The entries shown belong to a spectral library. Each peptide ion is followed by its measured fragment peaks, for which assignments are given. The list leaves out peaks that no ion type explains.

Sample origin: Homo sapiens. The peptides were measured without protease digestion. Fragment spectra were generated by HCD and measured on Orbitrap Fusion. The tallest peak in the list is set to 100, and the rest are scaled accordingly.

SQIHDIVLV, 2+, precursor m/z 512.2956
86.096(94) (immonium L/I)
110.071(16) (immonium H)
118.086(40) (y(1)+)
213.160(4) (y(2)-H2O+)
216.098(14) (b(2)+)
231.170(39) (y(2)+)
251.150(5) (internal-IH)
253.093(15) (internal-HD)
366.177(18) (internal-IHD)
397.214(7) (b(7)++)
438.246(3) (a(4)+)
453.756(36) (b(8)++)
465.246(5) (internal-HDIV)
466.241(9) (b(4)+)
503.291(5) (prec-H2O++)
503.789(5) (prec-H2O++ isotope)
563.258(4) (b(5)-H2O+)
581.268(39) (b(5)+)
666.357(9) (a(6)+)
694.352(42) (b(6)+)
765.424(6) (a(7)+)
775.413(4) (b(7)-H2O+)
793.420(100) (b(7)+)
906.503(45) (b(8)+)
Estimated probability: 99%

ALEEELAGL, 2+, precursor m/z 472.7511
84.044(5) (immonium E-H2O)
86.096(100) (immonium L/I)
102.055(8) (immonium E)
129.066(4) (internal-AG)
132.102(66) (y(1)+)
157.134(26) (a(2)+)
171.113(6) (y(2)-H2O+)
185.129(19) (b(2)+)
189.123(67) (y(2)+)
215.139(6) (internal-LE-CO)
241.082(10) (internal-EE-H2O)
243.134(8) (internal-LE)
259.093(12) (internal-EE)
260.161(13) (y(3)+)
314.171(8) (b(3)+)
354.166(4) (internal-LEE-H2O)
370.125(6) (internal-EEE-H2O)
372.177(7) (internal-LEE)
373.245(8) (y(4)+)
388.135(7) (internal-EEE)
425.204(4) (b(4)-H2O+)
443.214(9) (b(4)+)
572.257(17) (b(5)+)
685.340(17) (b(6)+)
756.377(25) (b(7)+)
813.398(22) (b(8)+)
Estimated probability: 99%

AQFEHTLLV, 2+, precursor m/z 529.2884
84.044(6) (immonium E-H2O)
86.096(100) (immonium L/I)
110.071(32) (immonium H)
118.086(55) (y(1)+)
120.081(7) (immonium F)
183.076(30) (b(2)-NH3+)
200.103(50) (b(2)+)
221.103(12) (internal-HT-H2O)
231.170(46) (y(2)+)
239.114(13) (internal-HT)
267.109(10) (internal-EH)
347.172(5) (b(3)+)
414.177(13) (internal-FEH)
414.207(12) (b(7)++)
462.237(8) (b(8)-NH3++)
470.748(75) (b(8)++)
515.225(15) (internal-FEHT)
520.283(10) (prec-H2O++)
585.279(5) (a(5)+)
613.273(10) (b(5)+)
696.310(15) (b(6)-H2O+)
714.320(24) (b(6)+)
799.410(7) (a(7)+)
809.393(29) (b(7)-H2O+)
827.404(95) (b(7)+)
858.471(36) (y(7)+)
940.488(74) (b(8)+)
Estimated probability: 99%